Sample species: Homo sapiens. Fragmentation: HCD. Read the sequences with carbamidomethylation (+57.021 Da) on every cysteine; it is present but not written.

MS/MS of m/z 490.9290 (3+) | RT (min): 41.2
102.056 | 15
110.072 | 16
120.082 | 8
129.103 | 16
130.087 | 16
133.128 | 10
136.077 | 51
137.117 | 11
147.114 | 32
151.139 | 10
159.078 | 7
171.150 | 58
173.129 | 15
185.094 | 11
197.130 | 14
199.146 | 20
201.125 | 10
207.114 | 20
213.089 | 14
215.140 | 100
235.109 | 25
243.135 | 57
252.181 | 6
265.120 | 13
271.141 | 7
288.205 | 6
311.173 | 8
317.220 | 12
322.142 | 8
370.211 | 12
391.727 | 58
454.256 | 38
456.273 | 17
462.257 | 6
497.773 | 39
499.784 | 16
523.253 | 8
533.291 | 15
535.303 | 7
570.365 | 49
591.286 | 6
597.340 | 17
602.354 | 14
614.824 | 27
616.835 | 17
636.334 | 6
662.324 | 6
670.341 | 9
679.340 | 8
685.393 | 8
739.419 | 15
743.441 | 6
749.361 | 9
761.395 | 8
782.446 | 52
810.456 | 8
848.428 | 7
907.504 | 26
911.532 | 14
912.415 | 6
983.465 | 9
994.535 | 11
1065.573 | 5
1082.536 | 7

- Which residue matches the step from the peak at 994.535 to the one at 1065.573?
  The distance between the peaks is 71.038, which fits the residue mass of alanine (A), 71.037.

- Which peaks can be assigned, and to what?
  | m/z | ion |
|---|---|
| 147.114 | y1 |
| 317.220 | y3 |
| 602.354 | y6 |
| 739.419 | y7 |
| 370.211 | y7(2+) |
| 810.456 | y8 |
| 907.504 | y9 |
| 454.256 | y9(2+) |
| 994.535 | y10 |
| 497.773 | y10(2+) |
| 1065.573 | y11 |
| 533.291 | y11(2+) |
| 614.824 | y12(2+) |
| 679.340 | y13(2+) |
| 243.135 | b2 |
| 129.103 | y1-H2O |
| 130.087 | y1-NH3 |
| 670.341 | y13-H2O(2+) |
| 215.140 | a2 |
| 159.078 | int. AS |
| 185.094 | int. SP |
| 207.114 | int. YA-CO |
| 235.109 | int. YA |
| 322.142 | int. YAS |
| 102.056 | Imm-E |
| 110.072 | Imm-H |
| 136.077 | Imm-Y |

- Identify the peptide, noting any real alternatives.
  LEYASPAHAVDAVK
Chance of being right: 99%

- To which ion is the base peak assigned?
  m/z 215.140 represents a2, namely the first 2 residues (LE), charge 1+, minus CO.

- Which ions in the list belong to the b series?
  b2.